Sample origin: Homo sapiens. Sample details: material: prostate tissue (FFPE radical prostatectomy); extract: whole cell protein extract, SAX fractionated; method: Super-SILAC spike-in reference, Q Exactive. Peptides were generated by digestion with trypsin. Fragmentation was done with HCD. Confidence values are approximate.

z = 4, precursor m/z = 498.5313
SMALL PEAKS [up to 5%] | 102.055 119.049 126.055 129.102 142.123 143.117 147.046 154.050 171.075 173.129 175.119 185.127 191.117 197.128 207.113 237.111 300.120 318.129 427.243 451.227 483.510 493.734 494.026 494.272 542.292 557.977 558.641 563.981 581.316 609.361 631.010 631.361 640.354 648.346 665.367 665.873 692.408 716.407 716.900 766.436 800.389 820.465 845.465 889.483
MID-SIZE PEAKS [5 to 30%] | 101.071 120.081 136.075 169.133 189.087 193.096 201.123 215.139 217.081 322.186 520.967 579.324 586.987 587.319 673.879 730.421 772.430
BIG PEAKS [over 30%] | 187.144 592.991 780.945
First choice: TISETIERLQQLKEFR
Certainty: 0.99
Modified residues: none | Elemental formula: C87H147N25O28 | Calculated mass: 1990.0847 Da | Mass error: +5.7 ppm | Cleavages seen: 12 of 15 | Protein match: Threonine--tRNA ligase 1, cytoplasmic (TARS1, P26639) | Location: 700-715 | Species: Homo sapiens | Neutral mass: 1990.096 Da | Residues the ladder does not order: T1-I2, R8-Q10
Annotation: 101.07 is imm(Q), 102.06 is imm(E), 120.08 is imm(F), 173.13 is internal IS-CO, 175.12 is y1, 187.14 is a2, 189.09 is internal SE-CO, 197.13 is b2-H2O, 201.12 is internal IS, 215.14 is b2, 217.08 is internal SE, 300.12 is internal SET-H2O, 318.13 is internal SET, 322.19 is y2, 451.23 is y3, 494.03 is precursor-H2O++++, 494.27 is precursor-NH3++++, 520.97 is y12+++, 563.98 is y13+++, 579.32 is y4, 592.99 is y14+++, 609.36 is y9++, 665.37 is y10-NH3++, 665.87 is y10-NH3++ isotope, 673.88 is y10++, 692.41 is y5, 730.42 is y11++, 772.43 is y12-NH3++, 780.95 is y12++, 820.47 is y6, 845.47 is y13++